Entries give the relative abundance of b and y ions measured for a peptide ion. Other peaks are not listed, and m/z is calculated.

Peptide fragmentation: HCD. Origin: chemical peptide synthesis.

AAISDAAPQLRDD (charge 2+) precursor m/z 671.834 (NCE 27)
134.045 1 = y1
143.081 6 = b2
249.072 1 = y2
256.166 16 = b3
343.198 8 = b4
372.188 3 = y6++
405.173 10 = y3
407.706 1 = y7++
443.225 1 = y8++
458.225 11 = b5
518.257 5 = y4
529.262 12 = b6
544.254 2 = y10++
547.801 1 = b11++
600.299 13 = b7
600.796 6 = y11++
605.315 1 = b12++
636.315 1 = y12++
646.315 2 = y5
697.352 1 = b8
743.368 100 = y6
814.405 30 = y7
825.410 1 = b9
885.442 20 = y8
938.494 1 = b10
1000.469 17 = y9
1087.501 42 = y10
1094.595 1 = b11
1200.585 3 = y11

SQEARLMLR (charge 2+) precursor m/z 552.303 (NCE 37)
175.119 100 = y1
216.098 58 = b2
286.643 2 = b5++
288.203 13 = y2
343.185 3 = b6++
344.718 3 = y5++
345.140 15 = b3
380.237 83 = y6++
416.178 3 = b4
419.243 20 = y3
444.758 5 = y7++
508.787 5 = y8++
532.328 37 = y4
572.279 14 = b5
685.363 16 = b6
759.466 1 = y6
816.403 33 = b7
888.508 2 = y7
929.487 24 = b8

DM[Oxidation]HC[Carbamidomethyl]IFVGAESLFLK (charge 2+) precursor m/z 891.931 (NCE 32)
147.113 54 = y1
260.197 57 = y2
263.070 7 = b2
400.129 39 = b3
407.265 48 = y3
520.349 13 = y4
524.223 11 = b9++
560.159 62 = b4
588.744 11 = b10++
607.381 27 = y5
632.260 14 = b11++
673.243 45 = b5
736.424 16 = y6
760.900 88 = y13++
807.461 8 = y7
820.312 41 = b6
834.418 17 = y14++
864.483 95 = y8
919.380 43 = b7
963.551 49 = y9
976.402 11 = b8
1047.439 9 = b9
1110.619 100 = y10
1176.481 7 = b10
1223.703 68 = y11
1383.734 69 = y12
1523.666 8 = b13

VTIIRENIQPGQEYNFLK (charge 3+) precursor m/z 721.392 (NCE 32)
147.113 19 = y1
201.123 68 = b2
260.197 14 = y2
261.158 11 = y4++
314.207 3 = b3
407.265 11 = y3
413.743 19 = b7++
427.292 1 = b4
470.285 12 = b8++
521.308 14 = y4
534.314 3 = b9++
548.277 73 = y9++
583.393 4 = b5
684.372 18 = y5
712.435 7 = b6
813.414 15 = y6
826.478 42 = b7
924.984 8 = y15++
939.562 44 = b8
941.473 6 = y7
981.526 18 = y16++
998.494 20 = y8
1032.050 6 = y17++
1067.621 45 = b9
1095.547 100 = y9
1223.605 1 = y10

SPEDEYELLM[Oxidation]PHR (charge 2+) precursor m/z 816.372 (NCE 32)
175.119 25 = y1
185.092 36 = b2
312.178 5 = y2
314.135 20 = b3
409.231 100 = y3
429.162 34 = b4
537.774 2 = y8++
556.266 39 = y4
558.204 30 = b5
659.808 2 = y10++
669.350 36 = y5
721.268 10 = b6
724.330 2 = y11++
729.316 1 = b12++
772.856 13 = y12++
782.434 38 = y6
850.310 12 = b7
911.477 37 = y7
963.394 9 = b8
1074.540 36 = y8
1076.478 5 = b9
1203.583 15 = y9
1223.514 2 = b10
1318.610 20 = y10
1447.652 11 = y11
1457.625 2 = b12

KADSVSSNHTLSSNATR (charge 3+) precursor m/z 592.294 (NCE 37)
175.119 24 = y1
200.139 9 = b2
276.167 5 = y2
315.166 10 = b3
347.204 7 = y3
402.198 3 = b4
461.247 8 = y4
463.720 15 = b9++
493.754 11 = y9++
501.267 9 = b5
514.244 9 = b10++
548.279 25 = y5
550.776 3 = y10++
594.292 7 = y11++
635.311 87 = y6
637.808 17 = y12++
675.331 5 = b7
687.342 5 = y13++
730.858 9 = y14++
748.395 100 = y7
788.372 12 = y15++
789.374 26 = b8
823.890 15 = y16++
849.442 92 = y8
926.433 2 = b9
986.501 21 = y9
1100.544 5 = y10
1187.576 10 = y11
1274.608 16 = y12

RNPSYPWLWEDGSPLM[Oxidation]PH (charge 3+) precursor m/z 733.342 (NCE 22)
253.130 33 = y2
358.180 10 = b6++
400.165 8 = y3
451.219 25 = b7++
507.761 41 = b8++
592.756 38 = y10++
600.801 28 = b9++
610.302 96 = y5
618.299 74 = b5
665.322 15 = b10++
697.334 31 = y6
754.355 35 = y7
790.864 14 = y13++
794.863 13 = b13++
869.382 56 = y8
901.432 63 = b7
998.425 62 = y9
1014.516 100 = b8
1184.504 48 = y10

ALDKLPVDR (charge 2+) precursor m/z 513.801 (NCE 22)
175.119 17 = y1
185.128 15 = b2
300.155 7 = b3
364.227 21 = y6++
421.740 54 = y7++
428.250 19 = b4
486.267 100 = y4
541.334 53 = b5
599.351 53 = y5
842.473 27 = y7
852.483 18 = b8

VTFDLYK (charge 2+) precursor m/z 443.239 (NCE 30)
147.113 15 = y1
201.123 28 = b2
310.176 45 = y2
343.181 2 = y5++
348.192 3 = b3
393.705 2 = y6++
423.260 27 = y3
463.219 1 = b4
538.287 26 = y4
685.356 89 = y5
786.403 100 = y6

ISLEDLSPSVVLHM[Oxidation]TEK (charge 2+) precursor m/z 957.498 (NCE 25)
147.113 2 = y1
201.123 5 = b2
276.155 2 = y2
314.207 2 = b3
377.203 4 = y3
443.250 7 = b4
524.238 7 = y4
530.279 5 = y9++
558.277 31 = b5
578.805 3 = y10++
622.321 3 = y11++
661.297 15 = y5
671.361 11 = b6
678.863 8 = y12++
736.377 8 = y13++
758.393 15 = b7
774.381 13 = y6
800.898 11 = y14++
855.446 2 = b8
857.440 19 = y15++
873.450 14 = y7
884.445 2 = b16++
900.956 14 = y16++
942.478 3 = b9
972.518 3 = y8
1041.546 3 = b10
1059.550 5 = y9
1140.615 4 = b11
1156.603 100 = y10
1243.635 52 = y11
1253.699 2 = b12
1356.719 12 = y12
1390.758 4 = b13
1471.746 12 = y13
1537.793 2 = b14
1600.789 6 = y14
1638.841 1 = b15
1713.873 1 = y15
1767.883 1 = b16
1800.905 1 = y16

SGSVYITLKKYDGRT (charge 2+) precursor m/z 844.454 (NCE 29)
145.061 5 = b2
232.093 26 = b3
331.161 28 = b4
333.188 87 = y3
448.215 16 = y4
490.780 4 = y8++
494.225 30 = b5
541.304 16 = y9++
597.846 19 = y10++
607.309 8 = b6
611.278 38 = y5
679.377 43 = y11++
708.356 10 = b7
728.912 12 = y12++
739.373 61 = y6
772.428 10 = y13++
784.925 21 = b14++
800.938 4 = y14++
821.440 6 = b8
867.468 55 = y7
980.552 38 = y8
1077.630 12 = b10
1081.600 100 = y9
1194.684 51 = y10
1240.694 5 = b11
1355.721 30 = b12
1357.747 43 = y11